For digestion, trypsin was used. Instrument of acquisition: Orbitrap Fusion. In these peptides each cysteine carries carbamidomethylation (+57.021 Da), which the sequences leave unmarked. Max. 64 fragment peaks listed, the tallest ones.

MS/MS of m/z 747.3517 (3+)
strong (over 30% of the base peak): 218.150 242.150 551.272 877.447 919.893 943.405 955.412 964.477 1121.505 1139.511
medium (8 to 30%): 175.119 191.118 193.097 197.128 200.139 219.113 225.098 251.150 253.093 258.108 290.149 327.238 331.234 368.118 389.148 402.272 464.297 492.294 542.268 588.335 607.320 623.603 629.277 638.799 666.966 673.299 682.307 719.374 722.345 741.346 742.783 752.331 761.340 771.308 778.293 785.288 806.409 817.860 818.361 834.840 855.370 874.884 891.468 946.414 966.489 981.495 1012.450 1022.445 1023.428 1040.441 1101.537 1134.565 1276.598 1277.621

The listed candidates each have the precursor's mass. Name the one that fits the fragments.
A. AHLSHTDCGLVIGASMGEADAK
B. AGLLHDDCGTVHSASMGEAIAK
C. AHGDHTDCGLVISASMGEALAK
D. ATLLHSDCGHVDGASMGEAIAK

Select B (AGLLHDDCGTVHSASMGEAIAK).

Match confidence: 99%
Annotation:
200.139,y2-H2O
218.150,y2
225.098,HS internal
242.150,b3
251.150,LH internal
253.093,HD internal
258.108,GEA internal
331.234,y3
368.118,HDD internal
389.148,MGEA internal
402.272,y4
464.297,a5
492.294,b5
542.268,y11-H2O++
551.272,y11++
588.335,y6
607.320,b6
673.299,b13-H2O++
682.307,b13++
719.374,y7
722.345,b7
741.346,precursor-H2O+++
752.331,b15-H2O++
761.340,b15++
806.409,y8
817.860,b16-H2O++
818.361,b16-H2O++ isotope
855.370,b17++
874.884,y17++
877.447,y9
919.893,b18++
943.405,y18++
946.414,b19-H2O++
955.412,b19++
964.477,y10
1012.450,a10
1022.445,b10-H2O
1040.441,b10
1101.537,y11
1121.505,b11-H2O
1139.511,b11